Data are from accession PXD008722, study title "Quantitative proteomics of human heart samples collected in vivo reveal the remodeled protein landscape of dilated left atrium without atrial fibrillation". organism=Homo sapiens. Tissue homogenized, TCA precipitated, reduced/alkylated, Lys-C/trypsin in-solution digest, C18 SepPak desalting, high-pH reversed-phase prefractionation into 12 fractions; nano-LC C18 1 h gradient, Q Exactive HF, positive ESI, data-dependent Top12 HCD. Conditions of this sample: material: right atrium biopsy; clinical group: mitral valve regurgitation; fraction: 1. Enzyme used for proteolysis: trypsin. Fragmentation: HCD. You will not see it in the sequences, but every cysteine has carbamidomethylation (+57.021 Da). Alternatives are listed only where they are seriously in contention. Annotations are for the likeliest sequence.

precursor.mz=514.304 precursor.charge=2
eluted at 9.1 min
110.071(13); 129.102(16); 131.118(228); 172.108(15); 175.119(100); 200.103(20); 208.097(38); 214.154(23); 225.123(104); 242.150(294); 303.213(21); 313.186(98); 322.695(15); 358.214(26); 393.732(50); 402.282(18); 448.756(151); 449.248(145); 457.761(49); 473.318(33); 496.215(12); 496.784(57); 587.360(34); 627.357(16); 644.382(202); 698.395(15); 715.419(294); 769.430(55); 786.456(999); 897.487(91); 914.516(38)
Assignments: 175.12: y1, 303.21: y2, 402.28: y3, 473.32: y4, 587.36: y5, 644.38: y6, 322.70: y6++, 715.42: y7, 358.21: y7++, 786.46: y8, 393.73: y8++, 914.52: y9, 457.76: y9++, 242.15: b2, 313.19: b3, 627.36: y6-NH3, 698.40: y7-NH3, 769.43: y8-NH3, 897.49: y9-NH3, 449.25: y9-NH3++, 225.12: b2-NH3, 214.15: a2, 172.11: QA-CO internal, 200.10: QA internal
Putative peptide: LQAAGNAVKR - 99%
PTMs: none; Explained intensity: 84%; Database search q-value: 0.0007; Stretches of unproven order: none